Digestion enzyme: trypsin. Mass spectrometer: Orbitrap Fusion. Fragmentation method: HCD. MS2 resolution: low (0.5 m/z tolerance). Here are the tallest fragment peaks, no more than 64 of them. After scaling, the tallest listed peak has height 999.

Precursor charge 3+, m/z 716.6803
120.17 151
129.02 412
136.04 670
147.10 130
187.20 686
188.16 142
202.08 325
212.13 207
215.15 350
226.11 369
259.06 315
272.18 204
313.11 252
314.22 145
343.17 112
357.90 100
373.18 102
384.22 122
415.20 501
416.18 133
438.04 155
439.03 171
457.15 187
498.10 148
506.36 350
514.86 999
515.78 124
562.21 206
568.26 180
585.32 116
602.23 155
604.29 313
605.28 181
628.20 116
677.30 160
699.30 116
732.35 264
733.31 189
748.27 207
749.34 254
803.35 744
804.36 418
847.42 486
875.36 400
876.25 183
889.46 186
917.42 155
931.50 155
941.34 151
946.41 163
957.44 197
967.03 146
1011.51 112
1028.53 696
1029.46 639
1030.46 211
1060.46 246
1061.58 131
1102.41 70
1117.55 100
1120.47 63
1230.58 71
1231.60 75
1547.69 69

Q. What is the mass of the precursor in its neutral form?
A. 2147.019 Da, which is the difference m/z − 1.00728 multiplied by 3.

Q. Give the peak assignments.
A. 272.18 y2 +PR | 343.17 y3 +A | 457.15 y4 +N | 604.29 y5 +F | 732.35 y6 +Q | 803.35 y7 +A | 931.50 y8 +Q | 1028.53 y9 +P | 514.86 y9++ | 602.23 b6 | 699.30 b7 +P | 957.44 b10 +NSG | 1120.47 b11 +Y | 1011.51 y9-NH3 | 1230.58 y11-H2O | 1231.60 y11-NH3 | 585.32 b6-NH3 | 1102.41 b11-H2O | 120.17 immonium F | 136.04 immonium Y | 804.36 y7 M+1

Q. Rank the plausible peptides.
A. AAFPNTPNSGYPQAQFNAPR
Estimated probability: 0.99

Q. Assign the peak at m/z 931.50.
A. It is y8 at m/z 931.50: the last 8 residues (QAQFNAPR), charge 1+.

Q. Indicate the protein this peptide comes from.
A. Cell cycle associated protein 1 S homeolog isoform X1 (caprin1.S, A0A8J0V3B9), residues 623 to 642 (shared; other genes: 4).

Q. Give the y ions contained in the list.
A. y2, y3, y4, y5, y6, y7, y8 and y9.

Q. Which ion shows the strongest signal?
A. The ion at m/z 514.86 is y9++, corresponding to the last 9 residues (PQAQFNAPR), charge 2+.